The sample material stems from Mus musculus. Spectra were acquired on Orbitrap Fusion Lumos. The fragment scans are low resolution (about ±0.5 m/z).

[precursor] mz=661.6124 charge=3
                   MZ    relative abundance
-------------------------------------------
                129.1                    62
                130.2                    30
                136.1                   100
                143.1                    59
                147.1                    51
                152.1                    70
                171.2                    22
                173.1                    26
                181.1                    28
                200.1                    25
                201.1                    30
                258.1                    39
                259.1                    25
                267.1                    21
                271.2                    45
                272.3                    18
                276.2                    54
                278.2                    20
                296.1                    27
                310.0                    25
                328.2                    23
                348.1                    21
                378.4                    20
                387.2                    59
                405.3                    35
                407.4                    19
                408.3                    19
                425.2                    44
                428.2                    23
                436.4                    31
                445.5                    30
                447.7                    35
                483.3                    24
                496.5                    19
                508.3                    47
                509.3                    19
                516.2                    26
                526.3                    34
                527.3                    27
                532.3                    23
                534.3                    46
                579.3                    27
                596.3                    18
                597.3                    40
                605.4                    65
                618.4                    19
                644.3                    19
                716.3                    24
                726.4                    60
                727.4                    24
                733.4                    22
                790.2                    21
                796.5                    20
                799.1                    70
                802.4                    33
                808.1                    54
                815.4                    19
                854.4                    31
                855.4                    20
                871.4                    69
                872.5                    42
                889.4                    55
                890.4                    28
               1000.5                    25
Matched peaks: 129.1 is y1-H2O, 143.1 is b2, 147.1 is y1, 271.2 is b3, 276.2 is y2, 405.3 is y3, 425.2 is b9-H2O++, 534.3 is y4, 605.4 is y5, 716.3 is y6-NH3 or b14-H2O++, 733.4 is y6, 790.2 is b15++, 796.5 is b8, 802.4 is y7-H3PO4, 808.1 is y15-H3PO4++ or y14++, 854.4 is b16++, 889.4 is y8-H3PO4, 890.4 is y8-H3PO4 iso1
Peptide: AAQPPTETAESS[+79.9663]QAEEEK - uncertain, 60% / AAQPPTETAES[+79.9663]SQAEEEK - outside chance, 35%
Protein: Neuromodulin (Gap43, P06837); Position in protein: 182-199